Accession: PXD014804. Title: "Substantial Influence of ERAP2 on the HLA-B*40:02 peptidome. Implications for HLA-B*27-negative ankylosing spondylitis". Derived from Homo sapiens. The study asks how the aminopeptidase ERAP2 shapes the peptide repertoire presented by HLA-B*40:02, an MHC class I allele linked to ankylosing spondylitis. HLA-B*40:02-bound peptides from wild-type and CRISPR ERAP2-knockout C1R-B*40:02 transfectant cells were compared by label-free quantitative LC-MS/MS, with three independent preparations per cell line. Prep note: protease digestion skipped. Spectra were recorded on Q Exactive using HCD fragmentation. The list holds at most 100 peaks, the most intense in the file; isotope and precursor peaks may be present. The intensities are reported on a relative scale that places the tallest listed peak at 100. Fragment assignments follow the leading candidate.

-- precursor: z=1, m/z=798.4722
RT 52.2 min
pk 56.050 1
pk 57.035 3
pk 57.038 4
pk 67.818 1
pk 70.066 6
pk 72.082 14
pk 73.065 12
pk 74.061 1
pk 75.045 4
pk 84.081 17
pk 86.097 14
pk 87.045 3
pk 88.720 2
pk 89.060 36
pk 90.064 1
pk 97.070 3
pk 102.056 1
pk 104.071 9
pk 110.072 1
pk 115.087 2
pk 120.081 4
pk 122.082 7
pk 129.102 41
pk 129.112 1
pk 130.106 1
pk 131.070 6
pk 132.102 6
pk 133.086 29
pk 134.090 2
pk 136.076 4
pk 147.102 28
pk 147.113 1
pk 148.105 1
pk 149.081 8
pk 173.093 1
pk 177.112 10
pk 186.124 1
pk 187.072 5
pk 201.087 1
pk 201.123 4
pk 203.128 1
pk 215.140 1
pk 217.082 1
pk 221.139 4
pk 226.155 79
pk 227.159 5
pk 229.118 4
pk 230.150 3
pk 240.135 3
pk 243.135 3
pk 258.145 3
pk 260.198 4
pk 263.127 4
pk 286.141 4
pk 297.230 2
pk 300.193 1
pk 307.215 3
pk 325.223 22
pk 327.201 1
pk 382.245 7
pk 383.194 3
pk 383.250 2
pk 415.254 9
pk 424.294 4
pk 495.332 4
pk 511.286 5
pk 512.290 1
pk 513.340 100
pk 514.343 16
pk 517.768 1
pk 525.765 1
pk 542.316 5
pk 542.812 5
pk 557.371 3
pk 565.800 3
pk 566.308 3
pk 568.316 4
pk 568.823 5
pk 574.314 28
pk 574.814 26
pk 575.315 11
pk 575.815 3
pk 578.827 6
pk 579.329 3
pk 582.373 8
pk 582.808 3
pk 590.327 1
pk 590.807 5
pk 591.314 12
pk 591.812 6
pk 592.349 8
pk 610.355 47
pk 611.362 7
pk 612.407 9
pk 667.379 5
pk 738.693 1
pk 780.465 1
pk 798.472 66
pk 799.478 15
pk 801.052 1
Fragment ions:
* 132.102 = y1
* 513.340 = y5
* 612.407 = y6
* 187.072 = b2
* 286.141 = b3
* 383.194 = b4
* 511.286 = b5
* 610.355 = b6
* 667.379 = b7
* 592.349 = b6-H2O
* 258.145 = a3
* 780.465 = precursor-H2O
* 798.472 = precursor
* 325.223 = int. VPK
* 382.245 = int. PKVG
* 424.294 = int. VPKV
* 70.066 = imm. P
* 72.082 = imm. V
* 84.081 = imm. K-NH3
* 86.097 = imm. L/I
* 102.056 = imm. E
* 383.250 = int. PKVG iso1
* 512.290 = b5 iso1
* 514.343 = y5 iso1
* 611.362 = b6 iso1
* 799.478 = precursor iso1
Proposed sequence: GEVPKVGL (99%)
PTMs: none
Matched intensity: 43%
Bond coverage: 6 of 7
From protein: CDK5 regulatory subunit-associated protein 2 (CDK5RAP2, Q96SN8)
Location: 861-868
Protein's organism: Homo sapiens
Order not shown by the fragments: G1-E2